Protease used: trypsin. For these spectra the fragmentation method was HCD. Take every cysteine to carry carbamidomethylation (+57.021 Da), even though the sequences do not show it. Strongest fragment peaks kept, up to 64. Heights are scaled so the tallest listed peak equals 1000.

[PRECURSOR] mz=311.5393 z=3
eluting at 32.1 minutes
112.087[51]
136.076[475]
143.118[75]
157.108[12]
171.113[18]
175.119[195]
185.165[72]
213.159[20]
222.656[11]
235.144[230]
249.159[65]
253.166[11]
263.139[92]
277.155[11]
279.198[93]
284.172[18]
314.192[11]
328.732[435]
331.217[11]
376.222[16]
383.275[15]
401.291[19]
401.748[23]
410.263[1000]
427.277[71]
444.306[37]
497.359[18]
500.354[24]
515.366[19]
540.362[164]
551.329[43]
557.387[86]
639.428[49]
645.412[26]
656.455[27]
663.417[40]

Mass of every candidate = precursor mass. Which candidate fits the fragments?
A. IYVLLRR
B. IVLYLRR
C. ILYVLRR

Answer: A
Matched fragment ions of the b and y series: 11 for A, 6 for B and 5 for C.

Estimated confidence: strong, 95%
Fragment matches:
112.087  immonium R-NH3
136.076  immonium Y
157.108  y1-H2O
175.119  y1
185.165  VL-CO internal
213.159  VL internal
222.656  y3++
235.144  YV-CO internal
249.159  a2
263.139  YV internal
277.155  b2
279.198  y4++
314.192  y2-NH3
328.732  y5++
331.217  y2
376.222  b3
383.275  LLR internal
401.748  y6-NH3++
410.263  y6++
427.277  y3-NH3
444.306  y3
540.362  y4-NH3
557.387  y4
639.428  y5-NH3
656.455  y5